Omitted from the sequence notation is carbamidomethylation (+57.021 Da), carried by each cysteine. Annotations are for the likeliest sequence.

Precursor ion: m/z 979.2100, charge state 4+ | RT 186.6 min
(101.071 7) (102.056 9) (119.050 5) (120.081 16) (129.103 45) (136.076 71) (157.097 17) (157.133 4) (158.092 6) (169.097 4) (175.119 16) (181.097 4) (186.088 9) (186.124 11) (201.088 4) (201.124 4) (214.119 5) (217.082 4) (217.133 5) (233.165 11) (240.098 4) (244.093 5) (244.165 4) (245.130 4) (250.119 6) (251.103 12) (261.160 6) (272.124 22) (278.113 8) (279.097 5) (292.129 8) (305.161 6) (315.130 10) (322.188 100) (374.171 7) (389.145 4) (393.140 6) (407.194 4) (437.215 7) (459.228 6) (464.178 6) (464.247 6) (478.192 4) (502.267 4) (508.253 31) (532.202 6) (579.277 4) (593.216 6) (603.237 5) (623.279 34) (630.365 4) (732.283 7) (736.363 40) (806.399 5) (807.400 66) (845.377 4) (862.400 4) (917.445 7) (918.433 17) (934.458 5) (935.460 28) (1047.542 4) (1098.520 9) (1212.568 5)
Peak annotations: 175.119 [y1], 322.188 [y2], 437.215 [y3], 508.253 [y4], 623.279 [y5], 736.363 [y6], 807.400 [y7], 935.460 [y8], 1098.520 [y9], 1212.568 [y10], 157.097 [b2], 272.124 [b3], 862.400 [b8], 158.092 [y1-NH3], 305.161 [y2-NH3], 917.445 [y8-H2O], 918.433 [y8-NH3], 459.228 [y8-H2O²⁺], 532.202 [b5-NH3], 603.237 [b6-NH3], 732.283 [b7-NH3], 129.103 [a2], 169.097 [internal-PA], 186.088 [internal-NA], 201.088 [internal-AE], 217.082 [internal-DT], 217.133 [internal-PF-CO], 244.093 [internal-EN], 245.130 [internal-PF], 250.119 [internal-YN-CO], 251.103 [internal-DY-CO], 278.113 [internal-YN], 279.097 [internal-DY], 292.129 [internal-YQ], 315.130 [internal-NAE], 374.171 [internal-PFE], 393.140 [internal-DYN], 464.178 [internal-DYNA], 478.192 [internal-YNAE], 502.267 [internal-PFEK], 630.365 [internal-PFEKK], 101.071 [Q immonium], 102.056 [E immonium], 120.081 [F immonium], 136.076 [Y immonium]
Best hit: GVDYNAEIPFEKKPALGFYDTSEENYQALDADFR selected as M+1 - 55% / GVDYN[Deamidated]AEIPFEKKPALGFYDTSEENYQALDADFR - 30% / something unlisted - 15%
Protein: Cell division cycle 5-like protein (CDC5L, Q99459); Residues: 207-240; Species: Homo sapiens; Measured neutral mass: 3912.811 Da (M+1 peak)

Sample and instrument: Origin (species): Homo sapiens. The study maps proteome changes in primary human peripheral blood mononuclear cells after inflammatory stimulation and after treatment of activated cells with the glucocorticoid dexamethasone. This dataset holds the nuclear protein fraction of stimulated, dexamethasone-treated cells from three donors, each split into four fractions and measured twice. Recorded for this sample: material: peripheral blood mononuclear cells; treatment: inflammatory stimulation plus dexamethasone; extract: nuclear proteins; method: Q Exactive LC-MS/MS. Digestion of the proteins employed trypsin. Fragmentation by HCD.